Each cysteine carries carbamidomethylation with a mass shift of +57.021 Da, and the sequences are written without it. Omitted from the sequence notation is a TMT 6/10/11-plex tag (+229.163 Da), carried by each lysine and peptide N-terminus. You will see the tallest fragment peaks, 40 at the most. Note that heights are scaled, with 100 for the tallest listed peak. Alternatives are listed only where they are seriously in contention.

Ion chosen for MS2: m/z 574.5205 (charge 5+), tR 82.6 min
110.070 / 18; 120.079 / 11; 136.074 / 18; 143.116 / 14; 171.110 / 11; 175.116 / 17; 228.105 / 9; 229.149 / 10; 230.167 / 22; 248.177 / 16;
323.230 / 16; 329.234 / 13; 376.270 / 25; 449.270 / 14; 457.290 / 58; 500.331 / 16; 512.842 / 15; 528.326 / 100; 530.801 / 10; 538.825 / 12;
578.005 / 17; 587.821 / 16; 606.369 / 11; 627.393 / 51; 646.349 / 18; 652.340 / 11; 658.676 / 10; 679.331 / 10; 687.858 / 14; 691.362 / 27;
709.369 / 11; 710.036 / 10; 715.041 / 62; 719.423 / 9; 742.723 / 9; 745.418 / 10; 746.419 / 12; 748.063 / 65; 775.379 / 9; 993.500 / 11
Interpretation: VQAVVAVARELEAENYHDIKR (prob. 99%)
PTMs: only the fixed ones
Elemental formula: C121[13C]8H212N34[15N]2O37
Error: -12.6 ppm
Bonds covered: 13 of 20
Assigned peaks:
175.12: y1 +R
323.23: y3(2+) +IK
449.27: y5(2+) +HD
530.80: y6(2+) +Y
587.82: y7(2+) +N
652.34: y8(2+) +E
687.86: y9(2+) +A
691.36: y15(3+)
715.04: y16(3+) +A
748.06: y17(3+) +V
329.23: b1 +V
457.29: b2 +Q
528.33: b3 +A
627.39: b4 +V
500.33: a3
143.12: int. AV-CO
171.11: int. AV
110.07: imm(H)
136.07: imm(Y)
230.17: tag ion

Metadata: Sample species: Mus musculus. Experimental condition: run type: fraction series; material: striatum; mixed conditions: vehicle + L-dopa and sitagliptin + L-dopa; fraction: fraction 11. Enzymatic digestion was performed using trypsin. Mass spectrometer Orbitrap Exploris 240, fragmentation HCD.